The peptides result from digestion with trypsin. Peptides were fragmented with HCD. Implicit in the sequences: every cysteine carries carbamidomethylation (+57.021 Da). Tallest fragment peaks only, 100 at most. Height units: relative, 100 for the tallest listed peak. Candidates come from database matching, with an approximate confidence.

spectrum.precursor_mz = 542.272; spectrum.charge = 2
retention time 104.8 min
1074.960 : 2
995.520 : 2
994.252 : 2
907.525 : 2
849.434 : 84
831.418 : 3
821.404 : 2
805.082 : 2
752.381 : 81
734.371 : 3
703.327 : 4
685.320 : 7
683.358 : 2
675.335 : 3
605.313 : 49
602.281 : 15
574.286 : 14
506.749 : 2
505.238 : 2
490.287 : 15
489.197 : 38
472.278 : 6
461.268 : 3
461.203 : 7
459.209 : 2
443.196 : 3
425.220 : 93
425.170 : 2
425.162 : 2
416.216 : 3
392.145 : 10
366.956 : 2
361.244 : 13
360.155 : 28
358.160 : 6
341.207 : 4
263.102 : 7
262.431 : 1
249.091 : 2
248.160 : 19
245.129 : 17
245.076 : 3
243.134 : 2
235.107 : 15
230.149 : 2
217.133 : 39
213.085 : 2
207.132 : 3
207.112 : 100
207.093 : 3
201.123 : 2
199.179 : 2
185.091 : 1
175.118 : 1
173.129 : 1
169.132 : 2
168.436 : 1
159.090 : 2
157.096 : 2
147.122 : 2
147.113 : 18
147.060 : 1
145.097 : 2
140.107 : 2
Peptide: AYPFDELTK, probability 0.99
Bond coverage: 8 of 8
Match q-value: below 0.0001
From protein: Xaa-Pro aminopeptidase (B9G79_17310, A0A1Z3NCK7)
Precursor neutral mass: 1082.529 Da
Peak assignments: 147.113 = y1; 207.112 = a2; 217.133 = int(PF-CO); 230.149 = y2-H2O; 235.107 = b2; 243.134 = int(EL); 245.076 = int(DE); 245.129 = int(PF); 248.160 = y2; 263.102 = int(FD); 358.160 = int(DEL); 360.155 = int(PFD); 361.244 = y3; 392.145 = int(FDE); 416.216 = y7-H2O^2; 425.220 = y7^2; 459.209 = int(DELT); 472.278 = y4-H2O; 489.197 = int(PFDE); 490.287 = y4; 506.749 = y8^2; 602.281 = int(PFDEL); 605.313 = y5; 703.327 = int(PFDELT); 734.371 = y6-H2O; 752.381 = y6; 831.418 = y7-H2O; 849.434 = y7